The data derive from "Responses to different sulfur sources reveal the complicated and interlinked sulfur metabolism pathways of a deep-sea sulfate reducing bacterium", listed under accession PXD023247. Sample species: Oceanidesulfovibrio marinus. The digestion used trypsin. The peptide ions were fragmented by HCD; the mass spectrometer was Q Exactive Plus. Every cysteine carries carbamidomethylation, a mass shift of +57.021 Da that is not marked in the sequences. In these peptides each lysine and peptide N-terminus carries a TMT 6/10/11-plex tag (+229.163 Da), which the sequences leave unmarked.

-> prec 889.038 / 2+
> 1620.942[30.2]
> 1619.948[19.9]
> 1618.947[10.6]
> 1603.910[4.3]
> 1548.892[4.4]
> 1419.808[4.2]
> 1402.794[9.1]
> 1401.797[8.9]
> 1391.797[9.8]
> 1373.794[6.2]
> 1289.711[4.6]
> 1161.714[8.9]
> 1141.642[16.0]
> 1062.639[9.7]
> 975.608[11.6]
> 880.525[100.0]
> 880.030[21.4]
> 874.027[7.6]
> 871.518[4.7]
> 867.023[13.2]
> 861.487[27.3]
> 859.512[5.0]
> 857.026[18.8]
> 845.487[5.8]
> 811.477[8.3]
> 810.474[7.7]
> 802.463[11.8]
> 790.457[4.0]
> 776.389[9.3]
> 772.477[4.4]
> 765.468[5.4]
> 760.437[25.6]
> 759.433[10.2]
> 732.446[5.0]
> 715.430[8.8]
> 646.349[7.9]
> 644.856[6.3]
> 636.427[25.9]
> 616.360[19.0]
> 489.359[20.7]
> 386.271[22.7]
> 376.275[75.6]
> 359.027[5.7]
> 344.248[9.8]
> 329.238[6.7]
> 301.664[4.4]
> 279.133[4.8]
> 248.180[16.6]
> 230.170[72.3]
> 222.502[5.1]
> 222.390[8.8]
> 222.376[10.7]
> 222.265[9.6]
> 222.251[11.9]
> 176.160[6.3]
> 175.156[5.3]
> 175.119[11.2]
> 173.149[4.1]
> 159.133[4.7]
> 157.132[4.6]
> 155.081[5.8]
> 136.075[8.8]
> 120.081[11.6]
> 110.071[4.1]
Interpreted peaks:
376.275: y1 +K
489.359: y2 +L
636.427: y3 +F
765.468: y4 +E
975.608: y6 +PL
1062.639: y7 +S
1161.714: y8 +V
1391.797: y10 +TE
386.271: b1 +R
616.360: b3 +TE
715.430: b4 +V
802.463: b5 +S
1141.642: b8 +PLE
644.856: b9^2 +F
1401.797: b10 +L
1373.794: y10-H2O
880.030: parent-H2O^2
880.525: parent-NH3^2
120.081: F immonium
230.170: cleaved tag
1402.794: b10 M+1
Interpretation: RTEVSPLEFLK, probability 99%
PTMs: only the fixed ones | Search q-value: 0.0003 | Neutral mass: 1776.061 Da | Stretches of unproven order: T2-E3, P6-L7